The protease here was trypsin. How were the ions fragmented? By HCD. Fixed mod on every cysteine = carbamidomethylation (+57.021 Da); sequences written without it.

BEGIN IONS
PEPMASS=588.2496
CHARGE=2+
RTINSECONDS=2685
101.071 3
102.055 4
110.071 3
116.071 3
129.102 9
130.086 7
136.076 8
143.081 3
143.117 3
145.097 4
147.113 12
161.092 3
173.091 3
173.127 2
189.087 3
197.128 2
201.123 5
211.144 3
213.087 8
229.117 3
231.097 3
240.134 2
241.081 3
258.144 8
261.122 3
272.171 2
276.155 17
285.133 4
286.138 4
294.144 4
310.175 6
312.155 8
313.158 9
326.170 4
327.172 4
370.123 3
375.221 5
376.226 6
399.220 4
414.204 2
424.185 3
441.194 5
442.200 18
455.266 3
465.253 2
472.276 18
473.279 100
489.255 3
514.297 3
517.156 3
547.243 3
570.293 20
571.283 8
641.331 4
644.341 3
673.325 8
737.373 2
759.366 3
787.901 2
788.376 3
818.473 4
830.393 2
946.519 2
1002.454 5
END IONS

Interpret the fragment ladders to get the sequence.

Precursor m/z 588.2496 at 2+ works out to 1174.485 Da neutral mass.

Series: y; read from: C-terminus; start: water plus a proton (19.018):
y1 147.113: +128.095 = K
y2 310.175: +163.062 = Y
y4 570.293: +260.118 = maybe L/I + M(+15.99), or P + Y; order not shown
y5 641.331: +71.038 = A
y6 788.376: +147.045 = M(+15.99)
Difference between MH+ and the last y ion: 387.12 = an unassigned stretch

Partial sequence: <gap 387.12>M[Oxidation]A<gap 260.118>YK.

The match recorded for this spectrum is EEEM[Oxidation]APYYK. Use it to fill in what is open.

387.12: EEE, 387.128 by calculation
260.118: PY, 260.116 by calculation
The whole peptide comes to 1174.485 Da, against 1174.485 measured.

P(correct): 99%
Interpreted peaks:
y1: 147.113
y2: 310.175
y4: 570.293
y5: 641.331
y6: 788.376
y1-H2O: 129.102
y1-NH3: 130.086
b2-H2O: 241.081
b3-H2O: 370.123
b4-H2O: 517.156
a1: 102.055
a2: 231.097
imm Y: 136.076